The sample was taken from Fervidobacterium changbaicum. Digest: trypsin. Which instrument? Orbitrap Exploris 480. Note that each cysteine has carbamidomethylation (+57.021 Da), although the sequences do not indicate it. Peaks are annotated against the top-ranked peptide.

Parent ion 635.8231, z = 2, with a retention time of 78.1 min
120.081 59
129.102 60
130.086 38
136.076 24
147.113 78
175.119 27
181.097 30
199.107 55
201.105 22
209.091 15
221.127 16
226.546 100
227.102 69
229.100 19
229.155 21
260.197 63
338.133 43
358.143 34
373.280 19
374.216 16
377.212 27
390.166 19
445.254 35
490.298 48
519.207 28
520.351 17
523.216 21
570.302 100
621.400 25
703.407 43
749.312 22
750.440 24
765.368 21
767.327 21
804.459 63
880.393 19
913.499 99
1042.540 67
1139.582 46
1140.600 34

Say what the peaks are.
570.302 = y9(2+) | 913.499 = y7 | 147.113 = y1 | 227.102 = internal PE | 1042.540 = y8 | 260.197 = y2 | 129.102 = y1-H2O | 120.081 = imm. F | 199.107 = internal PE-CO | 130.086 = y1-NH3 | 358.143 = b3 | 519.207 = internal PEYE | 621.400 = y5 | 136.076 = imm. Y | 750.440 = y6 | 201.105 = a2 | 767.327 = internal PEYETF | 229.100 = b2 | 373.280 = y3 | 390.166 = internal PEY | 520.351 = y4 | 209.091 = internal PE-H2O

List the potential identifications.
MPEYETFILK
Assignment confidence: very strong

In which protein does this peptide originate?
NADH-quinone oxidoreductase subunit NuoD (CBS1_07680, A0ABX5QT15), residues 179 to 188.

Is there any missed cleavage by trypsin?
None were missed.

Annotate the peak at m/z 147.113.
Peak m/z 147.113 -> y1: the last residue (K), charge 1+.

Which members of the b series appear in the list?
b2 and b3.